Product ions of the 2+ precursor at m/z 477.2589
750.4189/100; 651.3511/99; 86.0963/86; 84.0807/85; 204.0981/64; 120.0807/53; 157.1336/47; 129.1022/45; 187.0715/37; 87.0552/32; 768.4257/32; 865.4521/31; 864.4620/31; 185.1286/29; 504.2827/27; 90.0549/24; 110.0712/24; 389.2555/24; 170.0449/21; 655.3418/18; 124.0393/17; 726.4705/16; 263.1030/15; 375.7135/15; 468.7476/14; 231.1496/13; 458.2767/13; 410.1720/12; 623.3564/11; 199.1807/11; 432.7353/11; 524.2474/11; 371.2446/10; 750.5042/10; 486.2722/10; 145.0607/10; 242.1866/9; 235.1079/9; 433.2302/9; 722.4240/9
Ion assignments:
750.4189 → b6
651.3511 → b5
86.0963 → immonium L/I
84.0807 → immonium K-17
204.0981 → y2
120.0807 → immonium F
187.0715 → y2-17
87.0552 → immonium N
864.4620 → b7
504.2827 → b4
90.0549 → y1
389.2555 → b3
263.1030 → internal FD
375.7135 → b6(2+)
468.7476 → precursor-17(2+)
410.1720 → internal FDF
623.3564 → a5
432.7353 → b7(2+)
371.2446 → b3-18
486.2722 → b4-18
242.1866 → b2
235.1079 → internal FD-28
722.4240 → a6
Sequence: KLFDFVNA
Confidence: 99%
Mods: none | Molecular formula: C46H68N10O12 | Error: +1.5 ppm | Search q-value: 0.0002 | Protein: FACT complex subunit SSRP1 (SSRP1, Q08945) | Protein positions: 413-420

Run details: Sample: Homo sapiens. Experimental condition: run type: fraction series; strain: SK-N-MC expressing HLA-A*02:01; material: cells; health: Ewing sarcoma; treatment: interferon gamma; dose: 100 IU/mL; time: 24 h; extract: HLA class I peptides (bb7.2 immunoprecipitation); fraction: 6. The samples were not digested with a protease. Mass spectrometer Orbitrap Fusion, fragmentation HCD.